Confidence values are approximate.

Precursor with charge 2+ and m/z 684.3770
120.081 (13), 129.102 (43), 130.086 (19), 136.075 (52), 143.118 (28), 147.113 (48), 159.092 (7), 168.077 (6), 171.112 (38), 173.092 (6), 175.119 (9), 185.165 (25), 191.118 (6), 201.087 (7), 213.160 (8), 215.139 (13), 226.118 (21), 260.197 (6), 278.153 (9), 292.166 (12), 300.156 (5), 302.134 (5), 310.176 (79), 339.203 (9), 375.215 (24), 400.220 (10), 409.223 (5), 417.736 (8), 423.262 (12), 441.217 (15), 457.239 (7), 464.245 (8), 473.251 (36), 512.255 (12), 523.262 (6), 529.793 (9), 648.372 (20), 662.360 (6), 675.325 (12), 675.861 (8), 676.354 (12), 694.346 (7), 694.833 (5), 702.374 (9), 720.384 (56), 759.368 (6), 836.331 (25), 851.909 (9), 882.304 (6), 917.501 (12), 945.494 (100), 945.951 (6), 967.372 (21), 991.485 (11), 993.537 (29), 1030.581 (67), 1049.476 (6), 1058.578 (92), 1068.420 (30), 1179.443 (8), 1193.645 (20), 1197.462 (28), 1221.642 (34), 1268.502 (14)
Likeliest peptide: AFRPFTPQIYK
ID confidence: confident, 99%
Modified residues: none
Chemical formula: C67H98N16O15
Calculated mass: 1366.7398 Da
Error: -0.2 ppm
Matched intensity: 67%
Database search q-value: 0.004
From protein: Lipopolysaccharide-binding protein (Lbp, Q61805)
Organism: Mus musculus
Assigned peaks:
mz,ion
120.081,F immonium
129.102,y1-H2O
130.086,y1-NH3
136.075,Y immonium
147.113,y1
191.118,a2
226.118,int(PQ)
292.166,y2-H2O
310.176,y2
339.203,int(PQI)
375.215,b3
400.220,b7-H2O++
409.223,b7++
423.262,y3
464.245,b8-H2O++
473.251,b8++
529.793,b9++
648.372,y5
675.861,precursor-NH3++
676.354,precursor-NH3++ 13C
702.374,b6-H2O
720.384,b6
917.501,a8
945.494,b8
993.537,y8
1030.581,a9
1058.578,b9
1193.645,a10
1221.642,b10

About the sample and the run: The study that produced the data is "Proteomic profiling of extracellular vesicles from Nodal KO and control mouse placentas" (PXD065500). organism=Mus musculus. Peptides were generated by digestion with trypsin. These spectra were measured on Orbitrap Fusion.